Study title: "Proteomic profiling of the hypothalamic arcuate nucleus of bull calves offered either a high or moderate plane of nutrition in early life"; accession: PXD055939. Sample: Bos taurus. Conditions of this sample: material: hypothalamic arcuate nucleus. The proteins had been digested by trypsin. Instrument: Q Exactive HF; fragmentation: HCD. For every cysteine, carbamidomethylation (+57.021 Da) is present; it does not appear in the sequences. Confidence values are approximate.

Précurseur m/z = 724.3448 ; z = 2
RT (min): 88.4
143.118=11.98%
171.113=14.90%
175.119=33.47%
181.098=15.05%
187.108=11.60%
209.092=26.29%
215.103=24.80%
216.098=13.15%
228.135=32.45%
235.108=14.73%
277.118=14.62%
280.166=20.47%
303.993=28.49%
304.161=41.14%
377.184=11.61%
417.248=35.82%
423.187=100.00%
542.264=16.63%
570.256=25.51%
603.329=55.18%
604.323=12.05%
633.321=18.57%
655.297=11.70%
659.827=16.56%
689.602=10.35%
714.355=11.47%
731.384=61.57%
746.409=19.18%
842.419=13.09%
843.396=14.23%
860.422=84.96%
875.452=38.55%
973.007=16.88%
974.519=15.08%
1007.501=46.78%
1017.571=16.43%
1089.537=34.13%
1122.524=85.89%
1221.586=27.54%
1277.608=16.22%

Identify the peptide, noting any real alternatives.
* EPVDFEQWIER - 99%

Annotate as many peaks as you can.
  175.119 y1
  304.161 y2
  417.248 y3
  603.329 y4
  731.384 y5
  860.422 y6
  1007.501 y7
  1122.524 y8
  1221.586 y9
  659.827 y10(2+)
  714.355 y5-NH3
  842.419 y6-H2O
  843.396 y6-NH3
  209.092 b2-H2O
  423.187 b4-H2O
  570.256 b5-H2O
  187.108 internal VD-CO
  215.103 internal VD
  277.118 internal FE
Probably co-isolated: VAGMDVELTVEER, 2+, precursor 724.36. Ions: b2 171.113, b3 228.135, y5 633.321, y6 746.409, y7 875.452, y8 974.519, y9 1089.537, y11 1277.608